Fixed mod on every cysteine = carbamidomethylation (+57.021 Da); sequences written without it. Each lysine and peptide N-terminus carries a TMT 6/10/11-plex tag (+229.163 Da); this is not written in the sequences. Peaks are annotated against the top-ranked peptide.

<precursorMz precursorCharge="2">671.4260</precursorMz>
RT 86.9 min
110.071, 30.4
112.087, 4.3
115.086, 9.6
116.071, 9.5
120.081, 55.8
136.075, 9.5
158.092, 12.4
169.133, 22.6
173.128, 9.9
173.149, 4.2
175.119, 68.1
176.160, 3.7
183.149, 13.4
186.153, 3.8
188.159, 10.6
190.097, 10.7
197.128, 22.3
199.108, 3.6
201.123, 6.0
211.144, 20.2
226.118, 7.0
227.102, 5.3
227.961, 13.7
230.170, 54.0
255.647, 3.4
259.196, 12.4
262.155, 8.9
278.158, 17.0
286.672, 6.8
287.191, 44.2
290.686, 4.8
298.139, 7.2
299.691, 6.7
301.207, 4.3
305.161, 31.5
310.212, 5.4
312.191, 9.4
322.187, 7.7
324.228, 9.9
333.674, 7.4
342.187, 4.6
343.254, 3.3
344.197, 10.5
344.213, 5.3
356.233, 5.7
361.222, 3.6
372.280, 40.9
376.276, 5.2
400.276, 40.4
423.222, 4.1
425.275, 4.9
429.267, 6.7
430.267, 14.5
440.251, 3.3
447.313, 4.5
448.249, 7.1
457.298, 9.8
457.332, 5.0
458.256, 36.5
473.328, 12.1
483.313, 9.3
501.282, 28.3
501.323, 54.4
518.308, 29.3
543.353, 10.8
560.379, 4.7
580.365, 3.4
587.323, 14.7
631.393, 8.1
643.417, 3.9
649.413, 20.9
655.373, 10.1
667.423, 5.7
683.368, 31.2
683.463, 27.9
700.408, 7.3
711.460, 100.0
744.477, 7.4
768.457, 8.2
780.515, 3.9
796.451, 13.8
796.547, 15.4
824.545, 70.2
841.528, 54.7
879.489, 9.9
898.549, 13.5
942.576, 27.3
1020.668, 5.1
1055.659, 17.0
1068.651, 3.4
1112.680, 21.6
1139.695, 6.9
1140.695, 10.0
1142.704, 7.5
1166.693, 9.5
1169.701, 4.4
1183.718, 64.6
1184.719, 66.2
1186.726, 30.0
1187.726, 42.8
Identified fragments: y(1)+ at 175.119, y(2)+ at 322.187, y(4)+ at 518.308, y(5)+ at 631.393, y(6)+ at 744.477, y(7)+ at 841.528, y(8)+ at 942.576, y(9)+ at 1055.659, b(1)+ at 287.191, b(2)+ at 400.276, b(3)+ at 501.323, b(5)+ at 711.460, b(6)+ at 824.545, b(8)+ at 1020.668, y(1)-NH3+ at 158.092, y(2)-NH3+ at 305.161, y(4)-NH3+ at 501.282, b(3)-H2O+ at 483.313, b(4)-H2O+ at 580.365, a(1)+ at 259.196, a(2)+ at 372.280, a(3)+ at 473.328, a(5)+ at 683.463, a(6)+ at 796.547, PV-CO internal at 169.133, PL-CO internal at 183.149, PV internal at 197.128, TP internal at 199.108, PL internal at 211.144, LPV internal at 310.212, ITP internal at 312.191, PLL internal at 324.228, PVF internal at 344.197, ITPL internal at 425.275, imm. R-NH3 at 112.087, imm. F at 120.081, cleaved tag at 230.170
Candidate: GITPLLPVFR - 99%
Molecular formula: C62[13C]4H109N14[15N]O14
Error: -0.6 ppm
Backbone bonds with an ion: 8 of 9
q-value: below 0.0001
From protein: Lethal (3) 80Fj, isoform A (l(3)80Fj, Q7PLL6)
Residues: 2219-2228

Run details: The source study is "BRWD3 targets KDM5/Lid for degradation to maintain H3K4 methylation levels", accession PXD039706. organism=Drosophila melanogaster. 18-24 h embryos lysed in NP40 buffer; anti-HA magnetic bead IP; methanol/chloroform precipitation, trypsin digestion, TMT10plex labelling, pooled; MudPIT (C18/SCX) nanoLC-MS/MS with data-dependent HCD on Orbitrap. Recorded for this sample: material: embryos; time: 18-24 h after egg laying; extract: anti-HA immunoprecipitation; mixed conditions: BRWD3-HA IP and Oregon-R control IP, 3 replicates each. Digestion: trypsin. The measurements used Orbitrap Fusion as the mass spectrometer and HCD for fragmentation.